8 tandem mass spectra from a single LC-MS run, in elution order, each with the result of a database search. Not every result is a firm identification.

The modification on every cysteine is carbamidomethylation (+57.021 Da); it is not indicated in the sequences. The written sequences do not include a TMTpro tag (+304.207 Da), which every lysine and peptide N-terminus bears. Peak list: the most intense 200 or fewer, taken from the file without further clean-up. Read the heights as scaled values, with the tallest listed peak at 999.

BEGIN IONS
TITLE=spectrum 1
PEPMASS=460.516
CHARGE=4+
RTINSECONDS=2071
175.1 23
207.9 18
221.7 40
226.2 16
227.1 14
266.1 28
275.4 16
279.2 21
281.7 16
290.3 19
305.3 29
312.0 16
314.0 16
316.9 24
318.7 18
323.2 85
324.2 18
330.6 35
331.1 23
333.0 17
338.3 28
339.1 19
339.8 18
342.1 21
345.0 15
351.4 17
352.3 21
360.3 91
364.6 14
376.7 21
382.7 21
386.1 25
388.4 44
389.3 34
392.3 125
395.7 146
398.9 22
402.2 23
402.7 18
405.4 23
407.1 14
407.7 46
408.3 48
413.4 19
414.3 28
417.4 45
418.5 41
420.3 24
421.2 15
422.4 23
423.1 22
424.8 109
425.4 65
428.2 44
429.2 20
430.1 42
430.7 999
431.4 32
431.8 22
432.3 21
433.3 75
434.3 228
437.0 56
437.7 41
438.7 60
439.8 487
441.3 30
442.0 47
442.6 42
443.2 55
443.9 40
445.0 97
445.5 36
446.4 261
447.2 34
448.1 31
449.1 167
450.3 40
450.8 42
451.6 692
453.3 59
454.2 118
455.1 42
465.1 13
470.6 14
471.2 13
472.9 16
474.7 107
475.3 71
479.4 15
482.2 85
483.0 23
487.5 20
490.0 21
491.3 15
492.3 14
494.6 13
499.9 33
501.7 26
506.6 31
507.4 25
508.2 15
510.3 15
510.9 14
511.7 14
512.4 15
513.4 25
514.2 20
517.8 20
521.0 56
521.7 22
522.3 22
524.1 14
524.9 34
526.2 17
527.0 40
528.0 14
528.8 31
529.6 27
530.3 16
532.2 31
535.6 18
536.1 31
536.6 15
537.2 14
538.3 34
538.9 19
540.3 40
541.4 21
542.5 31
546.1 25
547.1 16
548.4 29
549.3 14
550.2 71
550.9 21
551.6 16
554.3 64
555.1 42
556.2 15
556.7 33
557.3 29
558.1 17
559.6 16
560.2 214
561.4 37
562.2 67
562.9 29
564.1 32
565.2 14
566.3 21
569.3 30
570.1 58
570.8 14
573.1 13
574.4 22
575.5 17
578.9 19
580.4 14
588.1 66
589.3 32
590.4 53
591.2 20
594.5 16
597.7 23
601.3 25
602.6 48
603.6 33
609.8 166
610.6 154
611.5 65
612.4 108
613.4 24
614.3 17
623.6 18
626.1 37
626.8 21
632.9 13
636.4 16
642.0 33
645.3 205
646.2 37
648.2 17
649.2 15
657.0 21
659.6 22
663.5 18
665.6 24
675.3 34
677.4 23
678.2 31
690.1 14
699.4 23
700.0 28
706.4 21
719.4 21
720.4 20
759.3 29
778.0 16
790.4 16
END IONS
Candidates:
#1 FVENHMGVAVK, 80%
Ions assigned: 430.7 [y9^3] | 434.3 [y1-NH3] | 451.6 [y1] | 560.2 [b7^2] | 609.8 [b8^2] | 645.3 [b9^2 or y9^2]

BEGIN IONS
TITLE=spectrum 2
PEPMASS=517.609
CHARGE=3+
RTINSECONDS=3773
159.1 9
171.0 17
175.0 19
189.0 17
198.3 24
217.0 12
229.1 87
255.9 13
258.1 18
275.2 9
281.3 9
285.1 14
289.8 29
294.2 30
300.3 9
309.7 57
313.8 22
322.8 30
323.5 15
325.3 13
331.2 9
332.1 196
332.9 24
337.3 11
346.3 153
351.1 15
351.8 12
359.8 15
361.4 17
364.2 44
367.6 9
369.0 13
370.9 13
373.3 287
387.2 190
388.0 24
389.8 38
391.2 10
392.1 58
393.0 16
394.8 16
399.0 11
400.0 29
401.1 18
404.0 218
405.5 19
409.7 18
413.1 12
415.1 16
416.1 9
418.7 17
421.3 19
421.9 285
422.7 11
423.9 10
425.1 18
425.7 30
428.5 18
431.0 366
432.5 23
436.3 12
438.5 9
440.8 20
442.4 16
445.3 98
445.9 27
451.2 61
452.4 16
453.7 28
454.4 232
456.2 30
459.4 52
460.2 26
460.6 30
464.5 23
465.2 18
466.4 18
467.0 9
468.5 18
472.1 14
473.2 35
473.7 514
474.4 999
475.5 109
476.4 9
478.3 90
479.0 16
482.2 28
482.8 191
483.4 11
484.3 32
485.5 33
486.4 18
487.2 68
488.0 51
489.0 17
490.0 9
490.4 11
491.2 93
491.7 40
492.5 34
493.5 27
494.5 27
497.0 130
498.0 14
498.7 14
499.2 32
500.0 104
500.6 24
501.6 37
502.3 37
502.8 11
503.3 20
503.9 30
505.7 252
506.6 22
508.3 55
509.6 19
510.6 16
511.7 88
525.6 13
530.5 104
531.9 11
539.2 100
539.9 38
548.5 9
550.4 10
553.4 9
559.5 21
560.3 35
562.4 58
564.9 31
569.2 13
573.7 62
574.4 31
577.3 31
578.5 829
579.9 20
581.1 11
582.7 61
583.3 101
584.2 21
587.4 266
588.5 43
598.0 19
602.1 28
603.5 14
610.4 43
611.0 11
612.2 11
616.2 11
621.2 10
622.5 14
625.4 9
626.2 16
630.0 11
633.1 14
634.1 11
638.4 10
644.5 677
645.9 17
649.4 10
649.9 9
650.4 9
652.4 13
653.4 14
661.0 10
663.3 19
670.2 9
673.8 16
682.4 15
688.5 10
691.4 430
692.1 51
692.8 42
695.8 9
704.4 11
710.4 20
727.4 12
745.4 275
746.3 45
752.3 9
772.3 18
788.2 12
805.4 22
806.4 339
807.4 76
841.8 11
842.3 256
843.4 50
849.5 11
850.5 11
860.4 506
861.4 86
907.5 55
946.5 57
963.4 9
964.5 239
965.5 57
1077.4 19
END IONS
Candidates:
#1 EQEWSLAVER, 90%
Share of listed intensity explained: 37% | Bonds covered: 5 of 9 | Species: Mus musculus | Order not shown by the fragments: W4-S5, A7-R10
Ions assigned: 294.2 [y5^2] | 346.3 [b3^2] | 421.9 [y7-H2O^2] | 431.0 [y7^2] | 473.7 [b5-H2O^2] | 474.4 [y4] | 475.5 [y4+i] | 482.8 [b5^2] | 511.7 [parent-H2O^3] | 530.5 [b6-H2O^2] | 539.2 [b6^2] | 559.5 [y9^2] | 562.4 [b2] | 587.4 [y5] | 588.5 [y5+i] | 691.4 [b3] | 860.4 [y7] | 861.4 [y7+i] | 946.5 [b5-H2O] | 964.5 [b5] | 965.5 [b5+i]

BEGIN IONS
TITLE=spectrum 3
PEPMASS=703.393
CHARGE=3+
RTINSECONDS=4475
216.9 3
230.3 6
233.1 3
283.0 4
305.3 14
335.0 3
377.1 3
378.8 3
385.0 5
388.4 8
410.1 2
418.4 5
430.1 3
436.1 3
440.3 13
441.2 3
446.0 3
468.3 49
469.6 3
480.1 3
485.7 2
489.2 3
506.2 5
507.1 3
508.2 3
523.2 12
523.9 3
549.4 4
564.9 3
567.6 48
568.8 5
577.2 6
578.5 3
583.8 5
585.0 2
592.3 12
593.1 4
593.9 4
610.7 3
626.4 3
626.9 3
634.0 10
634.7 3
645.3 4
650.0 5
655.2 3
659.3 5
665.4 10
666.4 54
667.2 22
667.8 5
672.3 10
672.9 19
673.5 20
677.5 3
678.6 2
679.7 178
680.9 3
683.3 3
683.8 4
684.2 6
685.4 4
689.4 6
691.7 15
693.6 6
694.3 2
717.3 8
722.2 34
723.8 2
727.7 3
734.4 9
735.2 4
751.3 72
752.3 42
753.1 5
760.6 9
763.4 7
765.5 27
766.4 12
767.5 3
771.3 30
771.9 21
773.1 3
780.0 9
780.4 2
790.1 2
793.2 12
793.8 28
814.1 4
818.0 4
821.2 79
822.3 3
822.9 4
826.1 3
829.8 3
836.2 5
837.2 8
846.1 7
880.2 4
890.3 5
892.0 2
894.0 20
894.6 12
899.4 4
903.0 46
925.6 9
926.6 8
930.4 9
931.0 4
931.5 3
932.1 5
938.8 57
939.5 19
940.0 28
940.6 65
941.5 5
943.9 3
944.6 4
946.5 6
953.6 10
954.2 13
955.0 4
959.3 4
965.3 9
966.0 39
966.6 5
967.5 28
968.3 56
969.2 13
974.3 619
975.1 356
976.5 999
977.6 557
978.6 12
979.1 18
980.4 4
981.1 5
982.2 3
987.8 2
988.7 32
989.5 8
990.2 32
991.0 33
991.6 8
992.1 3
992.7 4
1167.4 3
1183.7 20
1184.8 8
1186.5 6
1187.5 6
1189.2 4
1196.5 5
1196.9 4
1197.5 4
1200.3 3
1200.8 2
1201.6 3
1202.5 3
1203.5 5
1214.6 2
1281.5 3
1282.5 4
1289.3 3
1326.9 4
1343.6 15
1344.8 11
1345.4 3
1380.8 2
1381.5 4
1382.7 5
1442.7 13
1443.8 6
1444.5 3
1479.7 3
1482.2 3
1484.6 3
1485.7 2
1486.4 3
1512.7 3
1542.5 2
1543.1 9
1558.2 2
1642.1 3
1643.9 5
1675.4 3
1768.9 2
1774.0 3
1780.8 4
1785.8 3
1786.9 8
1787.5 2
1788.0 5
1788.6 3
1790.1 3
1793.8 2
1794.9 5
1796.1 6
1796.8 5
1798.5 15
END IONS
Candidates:
#1 YVVVCKPMSNFR, 90%
Share of listed intensity explained: 14% | Bonds covered: 7 of 11 | Species: Mus musculus | Order not shown by the fragments: C5-K6, P7-N10
Ions assigned: 468.3 [b1] | 666.4 [b3] | 667.2 [b3+i] | 679.7 [b6^2] | 722.2 [y9^2] | 751.3 [y6] | 752.3 [y6+i] | 765.5 [b4] | 766.4 [b4+i] | 771.3 [y10^2] | 821.2 [y11^2] | 894.0 [b10^2] | 967.5 [b11^2]

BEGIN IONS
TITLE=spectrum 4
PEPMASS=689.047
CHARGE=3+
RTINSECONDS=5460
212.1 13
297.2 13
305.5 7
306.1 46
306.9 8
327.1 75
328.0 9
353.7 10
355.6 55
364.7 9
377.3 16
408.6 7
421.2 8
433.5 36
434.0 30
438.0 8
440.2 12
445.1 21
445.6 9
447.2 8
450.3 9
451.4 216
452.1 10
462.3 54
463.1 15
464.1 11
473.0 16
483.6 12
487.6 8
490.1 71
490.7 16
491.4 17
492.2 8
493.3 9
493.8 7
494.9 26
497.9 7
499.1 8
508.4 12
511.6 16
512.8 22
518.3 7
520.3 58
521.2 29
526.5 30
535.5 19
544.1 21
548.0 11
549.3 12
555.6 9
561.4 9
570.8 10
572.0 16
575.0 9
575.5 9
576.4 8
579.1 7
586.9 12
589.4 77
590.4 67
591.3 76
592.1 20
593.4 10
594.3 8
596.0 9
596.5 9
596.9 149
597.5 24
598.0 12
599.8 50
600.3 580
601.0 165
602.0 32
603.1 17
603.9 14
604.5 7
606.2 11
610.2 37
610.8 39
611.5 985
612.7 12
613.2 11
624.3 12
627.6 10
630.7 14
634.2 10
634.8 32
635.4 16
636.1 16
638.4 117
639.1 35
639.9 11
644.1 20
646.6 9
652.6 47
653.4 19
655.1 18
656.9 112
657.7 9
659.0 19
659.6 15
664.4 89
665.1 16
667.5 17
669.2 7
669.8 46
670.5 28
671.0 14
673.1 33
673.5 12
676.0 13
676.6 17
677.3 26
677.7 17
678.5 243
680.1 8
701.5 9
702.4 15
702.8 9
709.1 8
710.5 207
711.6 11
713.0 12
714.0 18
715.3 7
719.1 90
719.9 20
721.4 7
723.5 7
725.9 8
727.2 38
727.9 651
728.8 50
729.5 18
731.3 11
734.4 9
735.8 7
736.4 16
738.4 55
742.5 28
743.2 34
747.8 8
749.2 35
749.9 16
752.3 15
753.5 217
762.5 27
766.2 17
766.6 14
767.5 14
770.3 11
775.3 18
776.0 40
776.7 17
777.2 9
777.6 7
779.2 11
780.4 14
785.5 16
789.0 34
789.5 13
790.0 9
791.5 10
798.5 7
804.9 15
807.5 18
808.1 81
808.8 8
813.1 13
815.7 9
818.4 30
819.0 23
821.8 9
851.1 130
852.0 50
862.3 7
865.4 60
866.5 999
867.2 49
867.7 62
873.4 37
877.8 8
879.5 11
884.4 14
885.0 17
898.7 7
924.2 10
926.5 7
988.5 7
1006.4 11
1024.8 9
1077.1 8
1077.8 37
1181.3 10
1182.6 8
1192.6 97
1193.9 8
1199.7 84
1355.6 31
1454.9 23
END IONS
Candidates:
#1 SVVYLPNDYVCK, 99%
Share of listed intensity explained: 56% | Bonds covered: 8 of 11 | Species: Mus musculus | Order not shown by the fragments: S1-V3, P6-N7
Ions assigned: 451.4 [y1] | 494.9 [y5^2] | 596.9 [b8^2] | 600.3 [y7^2] | 611.5 [y2] | 656.9 [y8^2] | 678.5 [b9^2] | 710.5 [y3] | 711.6 [y3+i] | 719.1 [b10-H2O^2] | 727.9 [b10^2] | 738.4 [y9^2] | 753.5 [b4] | 808.1 [b11^2] | 866.5 [b5] | 873.4 [y4] | 1077.8 [b7] | 1192.6 [b8] | 1199.7 [y7] | 1454.9 [b10]

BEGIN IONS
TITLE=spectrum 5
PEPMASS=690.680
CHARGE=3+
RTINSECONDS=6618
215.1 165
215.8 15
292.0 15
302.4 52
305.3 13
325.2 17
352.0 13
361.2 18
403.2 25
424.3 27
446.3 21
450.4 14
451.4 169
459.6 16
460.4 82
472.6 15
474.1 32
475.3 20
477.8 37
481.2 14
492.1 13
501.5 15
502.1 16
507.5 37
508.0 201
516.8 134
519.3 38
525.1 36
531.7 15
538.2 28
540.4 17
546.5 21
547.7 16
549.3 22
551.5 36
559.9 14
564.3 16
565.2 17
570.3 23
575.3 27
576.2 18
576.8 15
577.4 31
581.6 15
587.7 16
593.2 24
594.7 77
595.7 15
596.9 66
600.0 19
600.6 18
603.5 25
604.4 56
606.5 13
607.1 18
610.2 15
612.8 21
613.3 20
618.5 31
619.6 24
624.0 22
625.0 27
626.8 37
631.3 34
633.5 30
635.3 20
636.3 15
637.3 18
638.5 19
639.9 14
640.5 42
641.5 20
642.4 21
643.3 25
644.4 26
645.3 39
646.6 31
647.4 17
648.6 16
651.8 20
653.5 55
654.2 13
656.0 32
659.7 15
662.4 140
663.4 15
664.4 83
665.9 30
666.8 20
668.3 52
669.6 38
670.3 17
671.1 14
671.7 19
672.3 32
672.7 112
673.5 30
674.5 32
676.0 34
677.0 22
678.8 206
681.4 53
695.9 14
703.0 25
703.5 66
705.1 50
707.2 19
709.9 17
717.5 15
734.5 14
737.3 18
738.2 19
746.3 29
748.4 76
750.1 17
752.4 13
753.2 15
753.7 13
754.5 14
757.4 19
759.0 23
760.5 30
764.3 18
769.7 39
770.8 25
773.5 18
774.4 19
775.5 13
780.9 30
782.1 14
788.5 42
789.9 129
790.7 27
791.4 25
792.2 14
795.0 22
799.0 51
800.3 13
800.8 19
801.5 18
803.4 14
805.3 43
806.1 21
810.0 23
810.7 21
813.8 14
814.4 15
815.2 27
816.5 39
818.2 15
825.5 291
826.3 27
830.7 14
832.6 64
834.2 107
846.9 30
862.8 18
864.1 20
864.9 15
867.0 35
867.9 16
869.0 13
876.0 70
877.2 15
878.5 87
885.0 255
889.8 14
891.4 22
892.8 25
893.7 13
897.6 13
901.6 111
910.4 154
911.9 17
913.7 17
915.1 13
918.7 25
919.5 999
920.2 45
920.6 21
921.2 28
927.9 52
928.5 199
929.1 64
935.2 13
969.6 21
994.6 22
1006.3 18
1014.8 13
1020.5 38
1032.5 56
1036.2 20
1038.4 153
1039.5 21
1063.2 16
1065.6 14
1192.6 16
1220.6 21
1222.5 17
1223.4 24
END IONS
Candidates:
#1 ADIVESLCSESTATSPV, 99%
Share of listed intensity explained: 35% | Bonds covered: 10 of 16 | Species: Mus musculus | Order not shown by the fragments: A1-I3, S11-T14, P16-V17
Ions assigned: 215.1 [y2] | 460.4 [b6^2] | 516.8 [b7^2] | 604.4 [b3] | 644.4 [y7-H2O] | 662.4 [y7] | 663.4 [y7+i] | 703.5 [b4] | 791.4 [y8] | 792.2 [y8+i] | 825.5 [b13-H2O^2] | 832.6 [b5] | 878.5 [y9] | 885.0 [b14^2] | 901.6 [b6-H2O] | 919.5 [b6 or b15-H2O^2] | 928.5 [b15^2] | 1038.4 [y10] | 1039.5 [y10+i]

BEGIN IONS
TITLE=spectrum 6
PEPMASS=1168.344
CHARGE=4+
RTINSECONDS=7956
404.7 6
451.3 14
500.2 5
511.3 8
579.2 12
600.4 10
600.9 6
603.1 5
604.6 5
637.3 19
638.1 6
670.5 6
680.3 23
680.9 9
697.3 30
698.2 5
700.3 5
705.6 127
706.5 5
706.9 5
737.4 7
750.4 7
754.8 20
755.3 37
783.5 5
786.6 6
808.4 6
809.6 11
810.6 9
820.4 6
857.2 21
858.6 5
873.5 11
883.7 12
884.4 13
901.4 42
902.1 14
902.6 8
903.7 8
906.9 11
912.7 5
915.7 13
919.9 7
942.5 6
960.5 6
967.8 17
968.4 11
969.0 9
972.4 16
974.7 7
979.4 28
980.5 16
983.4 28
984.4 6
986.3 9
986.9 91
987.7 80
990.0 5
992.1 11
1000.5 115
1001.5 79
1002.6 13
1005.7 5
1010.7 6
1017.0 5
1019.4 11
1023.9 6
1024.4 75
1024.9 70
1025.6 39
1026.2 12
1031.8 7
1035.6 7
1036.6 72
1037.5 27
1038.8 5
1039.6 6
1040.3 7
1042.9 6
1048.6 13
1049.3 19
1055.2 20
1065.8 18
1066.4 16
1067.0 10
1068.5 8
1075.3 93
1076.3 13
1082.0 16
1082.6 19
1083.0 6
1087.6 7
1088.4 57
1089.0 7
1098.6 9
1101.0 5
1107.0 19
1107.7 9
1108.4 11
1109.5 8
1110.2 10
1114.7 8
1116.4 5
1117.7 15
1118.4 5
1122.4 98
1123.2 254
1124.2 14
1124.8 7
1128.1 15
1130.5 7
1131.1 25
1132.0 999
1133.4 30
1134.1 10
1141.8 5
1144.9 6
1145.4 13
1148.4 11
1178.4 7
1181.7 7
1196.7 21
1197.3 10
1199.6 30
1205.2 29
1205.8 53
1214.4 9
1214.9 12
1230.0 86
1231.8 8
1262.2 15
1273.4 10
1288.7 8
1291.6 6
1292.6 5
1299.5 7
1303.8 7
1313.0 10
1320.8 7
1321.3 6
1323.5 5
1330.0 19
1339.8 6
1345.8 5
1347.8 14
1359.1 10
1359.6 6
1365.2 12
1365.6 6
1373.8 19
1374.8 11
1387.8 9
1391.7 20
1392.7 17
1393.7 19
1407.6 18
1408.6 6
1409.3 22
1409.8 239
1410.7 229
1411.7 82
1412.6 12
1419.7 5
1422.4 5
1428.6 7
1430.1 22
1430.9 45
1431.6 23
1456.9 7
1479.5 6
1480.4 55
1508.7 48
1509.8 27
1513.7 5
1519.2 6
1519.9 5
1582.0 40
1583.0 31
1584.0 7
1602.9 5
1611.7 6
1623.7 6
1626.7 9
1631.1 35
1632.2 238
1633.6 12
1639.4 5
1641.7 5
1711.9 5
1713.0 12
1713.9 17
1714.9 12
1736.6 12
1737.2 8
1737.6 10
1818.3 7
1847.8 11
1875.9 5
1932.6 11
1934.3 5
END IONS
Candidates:
#1 CGDPEHPECFSSLNITIPVSLSNVGFVPLYGGNQTQK, 99%
Share of listed intensity explained: 44% | Bonds covered: 13 of 36 | Species: Mus musculus | Order not shown by the fragments: C1-H6, P7-I15, P18-V19, S20-N23, G25-F26, P28-L29, G32-Q34, T35-K37
Ions assigned: 680.3 [y3] | 705.6 [y10^2] | 857.2 [y13^2] | 979.4 [y6] | 980.5 [y6+i] | 1000.5 [b6] | 1001.5 [b6+i] | 1024.4 [b15^2] | 1036.6 [y7] | 1037.5 [y7+i] | 1075.3 [b16^2] | 1132.0 [b17^2] | 1199.6 [y8] | 1205.2 [y20^2] | 1230.0 [b19^2] | 1409.8 [y10] | 1410.7 [y10+i] | 1430.1 [b23^2] | 1582.0 [b26^2]

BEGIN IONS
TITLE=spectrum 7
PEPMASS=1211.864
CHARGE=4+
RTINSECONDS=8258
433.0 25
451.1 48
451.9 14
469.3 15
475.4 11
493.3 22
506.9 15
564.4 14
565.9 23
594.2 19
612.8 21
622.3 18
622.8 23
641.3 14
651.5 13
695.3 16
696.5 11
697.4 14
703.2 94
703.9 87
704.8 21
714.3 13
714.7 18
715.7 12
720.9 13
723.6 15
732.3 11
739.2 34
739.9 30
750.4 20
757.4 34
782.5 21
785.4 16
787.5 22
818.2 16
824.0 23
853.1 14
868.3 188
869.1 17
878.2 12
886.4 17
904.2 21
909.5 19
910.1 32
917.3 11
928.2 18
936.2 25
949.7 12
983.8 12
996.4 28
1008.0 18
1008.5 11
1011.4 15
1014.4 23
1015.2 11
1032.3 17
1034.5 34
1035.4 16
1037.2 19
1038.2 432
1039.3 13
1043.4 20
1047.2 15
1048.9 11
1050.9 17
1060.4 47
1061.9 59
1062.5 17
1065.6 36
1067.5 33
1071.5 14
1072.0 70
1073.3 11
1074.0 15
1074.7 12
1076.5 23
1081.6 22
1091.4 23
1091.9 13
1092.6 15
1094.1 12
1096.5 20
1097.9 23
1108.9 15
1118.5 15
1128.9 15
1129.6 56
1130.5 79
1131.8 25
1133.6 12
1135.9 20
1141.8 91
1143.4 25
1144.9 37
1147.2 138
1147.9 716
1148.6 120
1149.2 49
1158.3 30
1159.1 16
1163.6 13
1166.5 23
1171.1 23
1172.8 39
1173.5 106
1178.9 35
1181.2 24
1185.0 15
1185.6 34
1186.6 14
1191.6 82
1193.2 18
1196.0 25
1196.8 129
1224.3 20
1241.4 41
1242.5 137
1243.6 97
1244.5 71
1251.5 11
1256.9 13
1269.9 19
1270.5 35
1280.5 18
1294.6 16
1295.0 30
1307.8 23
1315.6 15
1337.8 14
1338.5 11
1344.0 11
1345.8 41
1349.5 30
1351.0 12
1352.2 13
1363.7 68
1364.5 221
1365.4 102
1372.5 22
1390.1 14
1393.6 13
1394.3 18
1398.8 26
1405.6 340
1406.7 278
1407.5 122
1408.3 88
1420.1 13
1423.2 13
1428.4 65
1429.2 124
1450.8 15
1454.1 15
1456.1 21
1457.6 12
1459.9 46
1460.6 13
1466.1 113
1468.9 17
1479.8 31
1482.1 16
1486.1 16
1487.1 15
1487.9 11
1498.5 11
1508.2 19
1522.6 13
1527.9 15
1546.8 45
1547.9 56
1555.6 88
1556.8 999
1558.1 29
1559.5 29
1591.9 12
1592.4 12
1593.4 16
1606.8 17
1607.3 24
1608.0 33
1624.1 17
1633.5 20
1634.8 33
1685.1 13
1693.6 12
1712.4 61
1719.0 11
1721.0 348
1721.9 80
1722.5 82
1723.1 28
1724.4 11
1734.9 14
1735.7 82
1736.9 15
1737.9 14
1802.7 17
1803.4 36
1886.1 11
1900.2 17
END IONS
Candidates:
#1 SDSYQEDIYPMTPGTEPALTPDEWLGGINRDPVLMSLK, 90%
Share of listed intensity explained: 16% | Bonds covered: 8 of 37 | Species: Mus musculus | Order not shown by the fragments: S1-Y4, Q5-E6, P10-T12, P13-T15, E16-L34, M35-K38
Ions assigned: 757.4 [b4] | 782.5 [y4] | 868.3 [b5-NH3 or b12^2] | 996.4 [b6-H2O] | 1014.4 [b6] | 1129.6 [b7] | 1191.6 [b19-H2O^2] | 1242.5 [b8] | 1243.6 [b8+i] | 1345.8 [y9-NH3] | 1405.6 [b9] | 1406.7 [b9+i] | 1428.4 [y23^2] | 1555.6 [y26^2]

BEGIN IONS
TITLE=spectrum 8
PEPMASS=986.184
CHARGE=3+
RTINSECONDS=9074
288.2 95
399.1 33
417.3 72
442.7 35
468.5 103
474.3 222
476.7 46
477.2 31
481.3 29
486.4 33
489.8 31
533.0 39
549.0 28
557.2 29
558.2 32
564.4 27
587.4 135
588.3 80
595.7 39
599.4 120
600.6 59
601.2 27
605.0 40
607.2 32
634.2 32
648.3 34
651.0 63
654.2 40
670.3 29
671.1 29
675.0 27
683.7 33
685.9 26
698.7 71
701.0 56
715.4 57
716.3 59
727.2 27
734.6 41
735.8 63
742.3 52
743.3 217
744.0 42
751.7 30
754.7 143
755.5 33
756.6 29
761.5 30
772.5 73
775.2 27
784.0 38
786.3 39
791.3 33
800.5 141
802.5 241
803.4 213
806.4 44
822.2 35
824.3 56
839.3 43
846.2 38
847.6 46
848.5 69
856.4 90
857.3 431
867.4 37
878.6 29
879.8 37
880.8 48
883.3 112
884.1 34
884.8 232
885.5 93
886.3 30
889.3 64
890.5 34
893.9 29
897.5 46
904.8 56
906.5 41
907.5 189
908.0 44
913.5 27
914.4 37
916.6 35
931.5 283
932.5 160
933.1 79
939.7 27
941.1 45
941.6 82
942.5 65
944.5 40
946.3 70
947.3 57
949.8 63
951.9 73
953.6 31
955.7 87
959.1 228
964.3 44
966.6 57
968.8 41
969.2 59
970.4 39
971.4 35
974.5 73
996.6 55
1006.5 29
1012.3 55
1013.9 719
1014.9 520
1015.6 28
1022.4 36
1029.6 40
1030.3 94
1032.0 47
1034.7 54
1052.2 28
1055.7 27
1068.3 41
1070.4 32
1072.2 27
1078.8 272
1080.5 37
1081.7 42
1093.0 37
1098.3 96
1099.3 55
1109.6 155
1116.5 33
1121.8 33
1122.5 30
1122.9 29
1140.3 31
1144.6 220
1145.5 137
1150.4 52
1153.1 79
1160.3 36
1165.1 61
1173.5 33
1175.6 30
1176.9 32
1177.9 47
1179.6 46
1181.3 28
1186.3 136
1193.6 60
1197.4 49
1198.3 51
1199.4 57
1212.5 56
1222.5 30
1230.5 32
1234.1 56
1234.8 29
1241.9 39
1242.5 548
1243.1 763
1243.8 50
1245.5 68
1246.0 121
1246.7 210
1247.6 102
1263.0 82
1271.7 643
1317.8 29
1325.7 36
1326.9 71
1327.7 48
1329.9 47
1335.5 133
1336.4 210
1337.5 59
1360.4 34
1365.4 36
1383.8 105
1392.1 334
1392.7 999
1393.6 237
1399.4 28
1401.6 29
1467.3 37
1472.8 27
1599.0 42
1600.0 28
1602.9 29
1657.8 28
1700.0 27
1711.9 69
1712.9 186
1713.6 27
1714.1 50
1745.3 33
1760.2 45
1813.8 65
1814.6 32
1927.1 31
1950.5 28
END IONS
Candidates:
#1 YSSQLSQVQCLITNVESQLGEIR, 99%
Share of listed intensity explained: 24% | Bonds covered: 16 of 22 | Order not shown by the fragments: S2-L5, S6-V8, C10-L11
Ions assigned: 288.2 [y2] | 417.3 [y3] | 468.5 [b1] | 474.3 [y4] | 587.4 [y5] | 599.4 [b8^2] | 715.4 [y6] | 802.5 [y7] | 856.4 [b12^2] | 883.3 [b5] | 931.5 [y8] | 932.5 [y8+i] | 1013.9 [b15^2] | 1030.3 [y9] | 1144.6 [y10] | 1145.5 [y10+i] | 1242.5 [b19^2] | 1325.7 [b9] | 1335.5 [b21^2] | 1392.1 [b22^2] | 1599.0 [b11] | 1600.0 [b11+i] | 1711.9 [b12] | 1927.1 [b14]

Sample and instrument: Species of origin: Mus musculus. The sample: material: retina; mixed conditions: nine mouse strains at 4, 12 and 18 months, both sexes, plus pooled carrier channel. Proteolysis: trypsin. Data were collected with CID fragmentation on Orbitrap Eclipse. The fragment scans are low resolution (about ±0.5 m/z).